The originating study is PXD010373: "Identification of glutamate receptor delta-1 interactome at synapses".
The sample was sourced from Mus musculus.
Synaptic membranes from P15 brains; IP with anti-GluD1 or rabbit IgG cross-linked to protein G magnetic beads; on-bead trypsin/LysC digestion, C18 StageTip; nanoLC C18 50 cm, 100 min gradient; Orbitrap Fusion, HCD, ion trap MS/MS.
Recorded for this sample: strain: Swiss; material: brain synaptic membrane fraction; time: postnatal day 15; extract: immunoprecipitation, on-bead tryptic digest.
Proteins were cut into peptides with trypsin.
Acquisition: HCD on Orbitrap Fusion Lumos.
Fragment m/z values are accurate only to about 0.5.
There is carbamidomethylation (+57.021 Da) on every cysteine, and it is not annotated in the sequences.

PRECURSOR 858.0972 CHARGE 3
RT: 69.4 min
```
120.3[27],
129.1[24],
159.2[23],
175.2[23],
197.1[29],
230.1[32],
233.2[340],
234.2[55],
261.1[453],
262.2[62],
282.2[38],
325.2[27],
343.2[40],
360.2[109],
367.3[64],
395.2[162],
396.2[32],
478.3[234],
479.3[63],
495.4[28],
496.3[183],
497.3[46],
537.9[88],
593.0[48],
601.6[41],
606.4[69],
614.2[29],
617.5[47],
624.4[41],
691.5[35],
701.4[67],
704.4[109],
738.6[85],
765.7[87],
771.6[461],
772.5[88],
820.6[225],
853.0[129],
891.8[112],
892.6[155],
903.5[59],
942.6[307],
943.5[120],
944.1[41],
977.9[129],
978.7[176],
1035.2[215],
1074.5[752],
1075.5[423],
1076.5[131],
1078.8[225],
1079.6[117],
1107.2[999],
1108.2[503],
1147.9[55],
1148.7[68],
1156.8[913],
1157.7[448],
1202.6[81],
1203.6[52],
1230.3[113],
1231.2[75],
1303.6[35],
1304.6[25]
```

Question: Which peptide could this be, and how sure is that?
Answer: IFVGSNATGTELRHWSDMLANPR
Probability correct: 0.98

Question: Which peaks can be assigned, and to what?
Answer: 175.2 is y1, 701.4 is y6, 903.5 is y8, 891.8 is y15(2+), 942.6 is y16(2+), 977.9 is y17(2+), 1035.2 is y18(2+), 1078.8 is y19(2+), 1107.2 is y20(2+), 738.6 is y20(3+), 1156.8 is y21(2+), 771.6 is y21(3+), 1230.3 is y22(2+), 820.6 is y22(3+), 261.1 is b2, 360.2 is b3, 233.2 is a2, 765.7 is y21-18(3+) or y21-17(3+), 159.2 is immonium W

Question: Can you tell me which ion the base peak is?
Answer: The peak at m/z 1107.2 belongs to y20(2+), i.e. the last 20 residues (GSNATGTELRHWSDMLANPR), charge 2+.

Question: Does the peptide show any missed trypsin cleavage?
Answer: The sequence shows 1: after R13.